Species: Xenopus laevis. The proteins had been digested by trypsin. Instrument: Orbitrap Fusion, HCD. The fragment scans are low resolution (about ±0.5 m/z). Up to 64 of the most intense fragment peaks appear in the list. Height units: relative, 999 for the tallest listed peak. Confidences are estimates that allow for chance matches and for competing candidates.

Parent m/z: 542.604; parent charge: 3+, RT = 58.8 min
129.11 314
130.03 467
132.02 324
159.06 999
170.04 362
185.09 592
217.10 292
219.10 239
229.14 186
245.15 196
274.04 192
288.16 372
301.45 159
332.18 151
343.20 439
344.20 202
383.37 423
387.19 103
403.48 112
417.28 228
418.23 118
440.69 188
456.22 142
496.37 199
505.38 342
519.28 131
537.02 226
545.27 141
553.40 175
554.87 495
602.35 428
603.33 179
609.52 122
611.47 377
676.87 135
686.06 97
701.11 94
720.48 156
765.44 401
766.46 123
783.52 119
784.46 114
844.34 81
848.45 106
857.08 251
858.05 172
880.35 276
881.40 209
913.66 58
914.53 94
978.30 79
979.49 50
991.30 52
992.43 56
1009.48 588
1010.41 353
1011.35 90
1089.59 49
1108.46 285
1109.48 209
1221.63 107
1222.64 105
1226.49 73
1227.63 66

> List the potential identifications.
1. WSMLVEDYGKELR (0.99)

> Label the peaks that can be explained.
288.16 (y2 +LR); 417.28 (y3 +E); 545.27 (y4 +K); 602.35 (y5 +G); 765.44 (y6 +Y); 383.37 (y6^2+); 880.35 (y7 +D); 440.69 (y7^2+); 1009.48 (y8 +E); 505.38 (y8^2+); 1108.46 (y9 +V); 554.87 (y9^2+); 1221.63 (y10 +L); 611.47 (y10^2+); 676.87 (y11^2+ +M); 720.48 (y12^2+ +S); 274.04 (b2 +WS); 992.43 (y8-NH3); 496.37 (y8-H2O^2+); 387.19 (b3-H2O); 159.06 (imm(W)); 603.33 (y5 M+1); 766.46 (y6 M+1); 1010.41 (y8 M+1); 1109.48 (y9 M+1)

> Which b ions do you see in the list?
b2.